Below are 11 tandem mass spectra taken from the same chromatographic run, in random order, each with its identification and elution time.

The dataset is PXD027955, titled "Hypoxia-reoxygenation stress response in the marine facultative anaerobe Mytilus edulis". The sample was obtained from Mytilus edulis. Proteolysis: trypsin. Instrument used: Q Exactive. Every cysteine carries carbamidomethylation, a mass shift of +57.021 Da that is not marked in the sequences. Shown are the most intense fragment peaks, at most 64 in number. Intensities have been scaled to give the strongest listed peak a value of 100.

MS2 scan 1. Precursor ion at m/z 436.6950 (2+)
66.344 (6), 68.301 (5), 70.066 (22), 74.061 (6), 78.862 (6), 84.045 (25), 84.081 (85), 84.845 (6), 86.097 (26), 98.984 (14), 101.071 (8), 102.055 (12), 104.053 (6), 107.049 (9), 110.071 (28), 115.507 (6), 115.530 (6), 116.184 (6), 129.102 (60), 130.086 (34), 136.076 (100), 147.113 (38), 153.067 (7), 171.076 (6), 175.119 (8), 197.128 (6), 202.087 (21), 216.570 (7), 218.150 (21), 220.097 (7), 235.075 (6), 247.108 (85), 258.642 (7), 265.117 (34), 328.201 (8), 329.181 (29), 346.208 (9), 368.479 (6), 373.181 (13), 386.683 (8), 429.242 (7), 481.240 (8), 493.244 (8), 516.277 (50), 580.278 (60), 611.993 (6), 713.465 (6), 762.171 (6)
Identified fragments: 147.11 = y1+, 218.15 = y2+, 346.21 = y3+, 493.24 = y4+, 580.28 = y5+, 129.10 = y1-H2O+, 130.09 = y1-NH3+, 329.18 = y3-NH3+, 429.24 = y4-CH4SO+, 516.28 = y5-CH4SO+, 102.06 = a1+, 265.12 = a2+, 84.05 = immonium E-H2O, 84.08 = immonium K-NH3, 101.07 = immonium Q, 104.05 = immonium M, 136.08 = immonium Y
Top hit: EYSM[Oxidation]QAK [firm]
Elution time: 8.5 minutes

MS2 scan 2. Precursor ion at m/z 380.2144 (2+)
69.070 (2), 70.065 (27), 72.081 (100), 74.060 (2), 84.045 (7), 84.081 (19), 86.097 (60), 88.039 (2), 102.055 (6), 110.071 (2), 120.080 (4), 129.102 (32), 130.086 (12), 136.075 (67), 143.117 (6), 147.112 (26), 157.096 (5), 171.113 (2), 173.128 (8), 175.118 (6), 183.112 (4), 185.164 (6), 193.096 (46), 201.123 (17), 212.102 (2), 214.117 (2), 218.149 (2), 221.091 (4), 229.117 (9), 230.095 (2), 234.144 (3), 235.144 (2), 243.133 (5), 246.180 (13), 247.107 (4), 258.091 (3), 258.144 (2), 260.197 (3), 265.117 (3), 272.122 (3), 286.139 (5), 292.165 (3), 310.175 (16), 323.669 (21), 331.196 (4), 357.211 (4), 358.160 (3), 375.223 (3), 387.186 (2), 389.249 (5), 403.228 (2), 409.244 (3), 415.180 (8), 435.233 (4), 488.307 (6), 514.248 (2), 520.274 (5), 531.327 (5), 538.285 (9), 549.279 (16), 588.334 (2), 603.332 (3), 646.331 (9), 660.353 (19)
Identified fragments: 147.11 = y1+, 246.18 = y2+, 375.22 = y3+, 488.31 = y4+, 603.33 = y5+, 660.35 = y6+, 157.10 = b2+, 272.12 = b3+, 514.25 = b5+, 130.09 = y1-NH3+, 357.21 = y3-H2O+, 129.10 = a2+, 201.12 = int. DI-CO, 229.12 = int. DI, 243.13 = int. IE, 286.14 = int. GDI, 358.16 = int. DIE, 415.18 = int. GDIE, 72.08 = immonium V, 84.05 = immonium E-H2O, 84.08 = immonium K-NH3, 86.10 = immonium L/I, 88.04 = immonium D, 102.06 = immonium E
Top hit: VGDIEVK [firm]
Elution time: 33.0 minutes

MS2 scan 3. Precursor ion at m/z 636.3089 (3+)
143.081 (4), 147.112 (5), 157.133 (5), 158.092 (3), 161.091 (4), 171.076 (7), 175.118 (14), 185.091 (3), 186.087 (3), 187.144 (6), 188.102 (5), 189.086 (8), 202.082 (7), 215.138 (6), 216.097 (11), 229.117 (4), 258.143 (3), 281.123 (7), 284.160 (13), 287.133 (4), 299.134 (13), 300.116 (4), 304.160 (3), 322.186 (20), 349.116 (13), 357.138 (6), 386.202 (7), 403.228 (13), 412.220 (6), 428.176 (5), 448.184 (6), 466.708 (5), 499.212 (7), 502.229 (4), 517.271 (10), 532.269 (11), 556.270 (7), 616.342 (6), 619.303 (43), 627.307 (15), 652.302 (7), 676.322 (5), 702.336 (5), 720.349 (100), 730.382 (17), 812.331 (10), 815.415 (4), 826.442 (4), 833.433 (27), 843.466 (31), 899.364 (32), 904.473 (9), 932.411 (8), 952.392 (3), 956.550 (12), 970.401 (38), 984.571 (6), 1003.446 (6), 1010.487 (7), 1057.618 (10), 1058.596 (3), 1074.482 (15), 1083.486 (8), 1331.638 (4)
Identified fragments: 175.12 = y1+, 304.16 = y2+, 403.23 = y3+, 532.27 = y4+, 619.30 = y5+, 720.35 = y6+, 833.43 = y7+, 904.47 = y8+, 1331.64 = y13+, 202.08 = b2+, 349.12 = b3+, 448.18 = b4+, 932.41 = b9+, 466.71 = b9++, 1003.45 = b10+, 502.23 = b10++, 1074.48 = b11+, 158.09 = y1-NH3+, 287.13 = y2-NH3+, 386.20 = y3-NH3+, 702.34 = y6-H2O+, 815.42 = y7-H2O+, 1010.49 = b11-CH4SO+, 143.08 = int. AA, 161.09 = int. TS-CO, 171.08 = int. TS-H2O, 185.09 = int. PS, 187.14 = int. IT-CO, 189.09 = int. TS, 215.14 = int. IT, 229.12 = int. EV, 357.14 = int. PSGD, 428.18 = int. PSGDA, 499.21 = int. PSGDAA
Top hit: SNM[Oxidation]VKPSGDAAITSEVER [firm]
Elution time: 45.5 minutes

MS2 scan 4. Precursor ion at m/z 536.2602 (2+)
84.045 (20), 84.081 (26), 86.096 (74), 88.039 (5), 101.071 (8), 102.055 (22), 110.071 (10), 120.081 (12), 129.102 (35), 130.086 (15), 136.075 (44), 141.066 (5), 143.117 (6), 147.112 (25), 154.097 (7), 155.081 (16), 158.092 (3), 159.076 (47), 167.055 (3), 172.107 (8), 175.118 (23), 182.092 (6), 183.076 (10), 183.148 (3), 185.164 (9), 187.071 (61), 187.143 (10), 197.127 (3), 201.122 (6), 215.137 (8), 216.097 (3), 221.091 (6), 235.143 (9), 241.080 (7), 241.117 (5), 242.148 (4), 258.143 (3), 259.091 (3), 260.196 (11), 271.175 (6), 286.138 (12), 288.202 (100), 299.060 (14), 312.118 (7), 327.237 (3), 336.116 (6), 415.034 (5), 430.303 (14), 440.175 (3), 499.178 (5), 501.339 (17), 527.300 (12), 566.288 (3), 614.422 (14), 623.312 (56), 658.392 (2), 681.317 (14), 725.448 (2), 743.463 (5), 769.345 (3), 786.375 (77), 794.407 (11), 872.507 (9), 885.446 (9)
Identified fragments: 175.12 = y1+, 288.20 = y2+, 566.29 = y4+, 623.31 = y5+, 786.38 = y6+, 885.45 = y7+, 187.07 = b2+, 286.14 = b3+, 158.09 = y1-NH3+, 271.18 = y2-NH3+, 769.35 = y6-NH3+, 88.04 = a1+, 159.08 = a2+, 258.14 = a3+, 221.09 = int. YG, 336.12 = int. GYD, 499.18 = int. YGYD, 86.10 = immonium L/I, 136.08 = immonium Y
Top hit: DAVYGYDIR [firm]
Elution time: 76.8 minutes

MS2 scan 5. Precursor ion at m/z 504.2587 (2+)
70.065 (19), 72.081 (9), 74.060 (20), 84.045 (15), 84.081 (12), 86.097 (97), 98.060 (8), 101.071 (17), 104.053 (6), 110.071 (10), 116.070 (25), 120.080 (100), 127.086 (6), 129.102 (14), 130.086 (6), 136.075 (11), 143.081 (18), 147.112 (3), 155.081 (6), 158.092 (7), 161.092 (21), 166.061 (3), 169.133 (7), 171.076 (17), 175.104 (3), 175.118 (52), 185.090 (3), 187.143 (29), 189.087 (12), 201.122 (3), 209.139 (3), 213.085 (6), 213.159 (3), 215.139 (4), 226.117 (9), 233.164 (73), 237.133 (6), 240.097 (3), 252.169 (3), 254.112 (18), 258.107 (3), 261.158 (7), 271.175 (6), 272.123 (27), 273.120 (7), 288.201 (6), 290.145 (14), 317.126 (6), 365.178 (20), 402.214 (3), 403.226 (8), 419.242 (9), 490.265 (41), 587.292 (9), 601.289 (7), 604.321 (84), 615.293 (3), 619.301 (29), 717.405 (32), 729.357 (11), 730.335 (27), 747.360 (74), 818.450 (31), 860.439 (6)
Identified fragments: 175.12 = y1+, 290.15 = y2+, 403.23 = y3+, 490.27 = y4+, 619.30 = y5+, 747.36 = y6+, 860.44 = y7+, 261.16 = b2+, 158.09 = y1-NH3+, 273.12 = y2-NH3+, 601.29 = y5-H2O+, 729.36 = y6-H2O+, 730.34 = y6-NH3+, 365.18 = y6-H2O++, 233.16 = a2+, 201.12 = int. SL, 240.10 = int. QE-H2O, 258.11 = int. QE, 84.05 = immonium E-H2O, 86.10 = immonium L/I, 101.07 = immonium Q, 120.08 = immonium F
Top hit: FIQESLDR [good]
Probably co-isolated: STTINAMLR, charge 2, m/z 503.77; its peaks: 189.09 = b2+, 288.20 = y2+, 419.24 = y3+, 604.32 = y5+, 717.41 = y6+, 818.45 = y7+
Elution time: 55.5 minutes

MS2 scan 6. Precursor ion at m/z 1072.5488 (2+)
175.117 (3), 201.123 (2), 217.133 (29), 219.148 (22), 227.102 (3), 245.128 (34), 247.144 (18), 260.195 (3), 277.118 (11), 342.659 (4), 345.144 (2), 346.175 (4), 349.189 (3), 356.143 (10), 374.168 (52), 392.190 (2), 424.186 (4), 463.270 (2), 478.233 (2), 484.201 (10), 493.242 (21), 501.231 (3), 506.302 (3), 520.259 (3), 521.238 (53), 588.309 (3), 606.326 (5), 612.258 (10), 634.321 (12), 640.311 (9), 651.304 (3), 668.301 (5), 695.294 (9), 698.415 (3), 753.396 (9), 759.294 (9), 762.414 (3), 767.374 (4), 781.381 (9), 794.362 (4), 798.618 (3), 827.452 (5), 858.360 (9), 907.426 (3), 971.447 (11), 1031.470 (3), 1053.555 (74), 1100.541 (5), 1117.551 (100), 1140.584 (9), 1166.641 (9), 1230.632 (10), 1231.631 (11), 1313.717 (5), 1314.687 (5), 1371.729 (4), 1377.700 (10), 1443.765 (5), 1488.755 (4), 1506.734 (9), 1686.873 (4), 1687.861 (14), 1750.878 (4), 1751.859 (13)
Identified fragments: 260.20 = y2+, 506.30 = y4+, 762.41 = y6+, 1117.55 = y9+, 1230.63 = y10+, 1377.70 = y11+, 1506.73 = y12+, 1750.88 = y14+, 247.14 = b2+, 767.37 = b6+, 698.42 = y6-CH4SO+, 1053.56 = y9-CH4SO+, 1166.64 = y10-CH4SO+, 1686.87 = y14-CH4SO+, 219.15 = a2+, 356.14 = int. PEE, 374.17 = int. PFE, 424.19 = int. FEF, 484.20 = int. PEEQ, 521.24 = int. FPFE, 612.26 = int. PEEQQ, 634.32 = int. PFEFI, 759.29 = int. PEEQQM[Oxidation], 1231.63 = y10+ M+1
Top hit: FVFPFEFIPEEQQM[Oxidation]VIK [good]
Elution time: 146.3 minutes

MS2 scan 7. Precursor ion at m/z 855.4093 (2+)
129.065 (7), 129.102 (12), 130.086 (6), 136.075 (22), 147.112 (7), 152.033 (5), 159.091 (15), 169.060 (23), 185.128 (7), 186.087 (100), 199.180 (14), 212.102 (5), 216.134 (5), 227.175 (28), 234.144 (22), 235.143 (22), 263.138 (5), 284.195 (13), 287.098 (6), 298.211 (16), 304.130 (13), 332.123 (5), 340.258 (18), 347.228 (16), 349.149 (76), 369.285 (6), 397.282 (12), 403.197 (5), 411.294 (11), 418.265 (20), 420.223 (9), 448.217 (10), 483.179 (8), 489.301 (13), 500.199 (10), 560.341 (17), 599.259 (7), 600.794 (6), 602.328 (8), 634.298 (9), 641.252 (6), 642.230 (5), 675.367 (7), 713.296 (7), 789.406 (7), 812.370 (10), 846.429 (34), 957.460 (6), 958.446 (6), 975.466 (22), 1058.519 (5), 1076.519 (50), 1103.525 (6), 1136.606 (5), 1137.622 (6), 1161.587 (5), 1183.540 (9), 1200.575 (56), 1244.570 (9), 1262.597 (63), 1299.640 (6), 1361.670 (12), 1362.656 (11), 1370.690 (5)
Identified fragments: 147.11 = y1+, 234.14 = y2+, 347.23 = y3+, 418.27 = y4+, 489.30 = y5+, 560.34 = y6+, 675.37 = y7+, 789.41 = y8+, 846.43 = y9+, 975.47 = y10+, 1076.52 = y11+, 1262.60 = y12+, 1361.67 = y13+, 186.09 = b2+, 349.15 = b3+, 448.22 = b4+, 634.30 = b5+, 129.10 = y1-H2O+, 130.09 = y1-NH3+, 216.13 = y2-H2O+, 957.46 = y10-H2O+, 958.45 = y10-NH3+, 169.06 = b2-NH3+, 332.12 = b3-NH3+, 420.22 = a4+, 185.13 = int. AL, 235.14 = int. YV-CO, 263.14 = int. YV, 287.10 = int. GND, 136.08 = immonium Y, 159.09 = immonium W
Top hit: GQYVWTEGNDAAALSK [firm]
Probably co-isolated: ILLAVPNCQVNVQNK, charge 2, m/z 855.47; its peaks: 227.18 = b2+, 340.26 = b3+, 411.29 = b4+, 1103.53 = y9+, 1200.58 = y10+, 1299.64 = y11+
Elution time: 80.4 minutes

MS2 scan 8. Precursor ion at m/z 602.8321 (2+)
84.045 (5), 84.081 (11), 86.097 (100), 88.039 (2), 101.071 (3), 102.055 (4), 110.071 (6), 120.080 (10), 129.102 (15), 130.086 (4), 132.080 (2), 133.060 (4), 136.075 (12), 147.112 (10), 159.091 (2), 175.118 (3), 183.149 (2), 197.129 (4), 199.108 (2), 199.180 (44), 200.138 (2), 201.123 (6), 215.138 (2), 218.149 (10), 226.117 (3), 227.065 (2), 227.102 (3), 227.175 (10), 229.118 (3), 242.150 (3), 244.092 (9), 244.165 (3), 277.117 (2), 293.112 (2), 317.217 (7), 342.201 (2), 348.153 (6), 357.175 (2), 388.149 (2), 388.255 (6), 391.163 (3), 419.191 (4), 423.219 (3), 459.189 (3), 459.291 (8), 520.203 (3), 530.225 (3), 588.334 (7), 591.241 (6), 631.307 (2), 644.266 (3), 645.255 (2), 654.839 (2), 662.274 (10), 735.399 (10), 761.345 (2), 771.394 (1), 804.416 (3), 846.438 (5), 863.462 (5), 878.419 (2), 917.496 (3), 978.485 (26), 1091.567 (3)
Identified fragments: 147.11 = y1+, 218.15 = y2+, 317.22 = y3+, 388.26 = y4+, 459.29 = y5+, 588.33 = y6+, 735.40 = y7+, 863.46 = y8+, 978.49 = y9+, 1091.57 = y10+, 227.18 = b2+, 342.20 = b3+, 129.10 = y1-H2O+, 130.09 = y1-NH3+, 200.14 = y2-H2O+, 201.12 = y2-NH3+, 846.44 = y8-NH3+, 199.18 = a2+, 229.12 = int. ID, 242.15 = int. AAV, 244.09 = int. DQ, 277.12 = int. FE, 348.15 = int. FEA, 357.18 = int. IDQ, 391.16 = int. DQF, 419.19 = int. FEAA, 520.20 = int. DQFE, 84.05 = immonium E-H2O, 84.08 = immonium K-NH3, 86.10 = immonium L/I, 88.04 = immonium D, 101.07 = immonium Q, 102.06 = immonium E, 120.08 = immonium F
Top hit: IIDQFEAAVAK [firm]
Elution time: 79.6 minutes

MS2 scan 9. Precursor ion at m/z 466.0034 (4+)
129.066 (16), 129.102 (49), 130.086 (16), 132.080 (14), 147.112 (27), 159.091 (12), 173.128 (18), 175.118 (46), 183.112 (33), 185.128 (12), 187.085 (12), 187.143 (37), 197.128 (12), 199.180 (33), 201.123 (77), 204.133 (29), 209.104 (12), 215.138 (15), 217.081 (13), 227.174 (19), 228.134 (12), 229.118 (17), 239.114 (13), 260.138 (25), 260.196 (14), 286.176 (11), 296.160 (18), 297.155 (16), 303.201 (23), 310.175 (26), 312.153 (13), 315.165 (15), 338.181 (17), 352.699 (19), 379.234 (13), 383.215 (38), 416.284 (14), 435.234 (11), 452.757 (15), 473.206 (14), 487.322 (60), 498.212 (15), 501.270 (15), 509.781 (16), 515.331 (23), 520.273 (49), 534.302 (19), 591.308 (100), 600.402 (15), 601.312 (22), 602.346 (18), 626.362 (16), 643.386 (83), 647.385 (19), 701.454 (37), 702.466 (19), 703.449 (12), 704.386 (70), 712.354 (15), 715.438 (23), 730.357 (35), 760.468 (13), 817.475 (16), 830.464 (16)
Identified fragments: 175.12 = y1+, 383.22 = y3+, 520.27 = y4+, 591.31 = y5+, 296.16 = y5++, 704.39 = y6+, 352.70 = y6++, 817.48 = y7+, 452.76 = y8++, 509.78 = y9++, 601.31 = b5+, 730.36 = b6+, 501.27 = y9-NH3++, 712.35 = b6-H2O+, 297.16 = int. LNS-H2O, 315.17 = int. LNS
Top hit: KLTEEELNSLIAHAHR [firm]
Probably co-isolated: EVTIALVGK, charge 2, m/z 465.29; its peaks: 147.11 = y1+, 204.13 = y2+, 229.12 = b2+, 303.20 = y3+, 416.28 = y4+, 487.32 = y5+, 600.40 = y6+, 701.45 = y7+
Elution time: 71.5 minutes

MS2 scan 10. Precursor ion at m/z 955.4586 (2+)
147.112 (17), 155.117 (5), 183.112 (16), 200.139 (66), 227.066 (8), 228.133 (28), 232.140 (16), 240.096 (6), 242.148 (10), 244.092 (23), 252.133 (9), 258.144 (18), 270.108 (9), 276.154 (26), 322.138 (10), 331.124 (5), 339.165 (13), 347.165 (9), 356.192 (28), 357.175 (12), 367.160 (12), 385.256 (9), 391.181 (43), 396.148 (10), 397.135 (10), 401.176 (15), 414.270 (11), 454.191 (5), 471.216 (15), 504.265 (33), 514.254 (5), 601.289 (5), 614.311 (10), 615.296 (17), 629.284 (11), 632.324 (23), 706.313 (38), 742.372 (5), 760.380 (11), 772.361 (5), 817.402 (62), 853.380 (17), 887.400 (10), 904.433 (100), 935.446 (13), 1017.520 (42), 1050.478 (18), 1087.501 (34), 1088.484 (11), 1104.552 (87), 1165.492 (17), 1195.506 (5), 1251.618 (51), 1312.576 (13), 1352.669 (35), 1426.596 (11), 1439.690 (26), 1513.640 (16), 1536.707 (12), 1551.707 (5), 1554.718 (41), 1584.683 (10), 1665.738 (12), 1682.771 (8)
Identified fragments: 147.11 = y1+, 276.15 = y2+, 391.18 = y3+, 504.27 = y4+, 632.32 = y5+, 760.38 = y6+, 817.40 = y7+, 904.43 = y8+, 1017.52 = y9+, 1104.55 = y10+, 1251.62 = y11+, 1352.67 = y12+, 1439.69 = y13+, 1554.72 = y14+, 1682.77 = y15+, 228.13 = b2+, 356.19 = b3+, 471.22 = b4+, 258.14 = y2-H2O+, 614.31 = y5-H2O+, 615.30 = y5-NH3+, 742.37 = y6-H2O+, 887.40 = y8-NH3+, 1536.71 = y14-H2O+, 1665.74 = y15-NH3+, 339.17 = b3-NH3+, 454.19 = b4-NH3+, 200.14 = a2+, 242.15 = int. LQ, 244.09 = int. QD, 331.12 = int. QDS, 357.18 = int. LQD, 401.18 = int. SGQQ
Top hit: NLQDSTFSLSGQQIDEK [firm]
Probably co-isolated: GPGDASNFDDYEEEPLR, charge 2, m/z 955.91; its peaks: 385.26 = y3+, 935.45 = y7+, 1050.48 = y8+, 1165.49 = y9+, 1513.64 = y12+, 1584.68 = y13+
Elution time: 89.3 minutes

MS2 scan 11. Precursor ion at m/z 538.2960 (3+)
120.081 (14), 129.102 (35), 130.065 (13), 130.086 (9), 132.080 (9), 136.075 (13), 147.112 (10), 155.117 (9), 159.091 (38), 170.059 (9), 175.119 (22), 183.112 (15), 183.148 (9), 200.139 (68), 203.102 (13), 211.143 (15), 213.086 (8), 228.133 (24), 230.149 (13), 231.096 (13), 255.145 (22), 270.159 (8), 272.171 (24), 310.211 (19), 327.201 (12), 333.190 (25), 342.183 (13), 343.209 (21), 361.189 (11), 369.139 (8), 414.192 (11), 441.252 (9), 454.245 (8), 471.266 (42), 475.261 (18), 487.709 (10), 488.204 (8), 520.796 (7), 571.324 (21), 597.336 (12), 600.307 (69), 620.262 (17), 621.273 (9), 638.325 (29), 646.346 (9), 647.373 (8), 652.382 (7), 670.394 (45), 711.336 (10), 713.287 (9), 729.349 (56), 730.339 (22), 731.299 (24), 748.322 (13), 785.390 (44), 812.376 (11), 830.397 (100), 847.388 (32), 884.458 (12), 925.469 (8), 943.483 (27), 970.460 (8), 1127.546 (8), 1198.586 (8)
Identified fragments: 175.12 = y1+, 272.17 = y2+, 343.21 = y3+, 471.27 = y4+, 600.31 = y5+, 729.35 = y6+, 830.40 = y7+, 943.48 = y8+, 230.15 = b2+, 361.19 = b3+, 571.32 = b5+, 670.39 = b6+, 255.15 = y2-NH3+, 454.25 = y4-NH3+, 711.34 = y6-H2O+, 925.47 = y8-H2O+, 652.38 = b6-H2O+, 333.19 = a3+, 183.15 = int. PL-CO, 203.10 = int. TE-CO, 211.14 = int. PL, 213.09 = int. TE-H2O, 231.10 = int. TE, 310.21 = int. PLV, 342.18 = int. MPL, 441.25 = int. MPLV
Top hit: TKMPLVITEEQAPR [firm]
Elution time: 62.9 minutes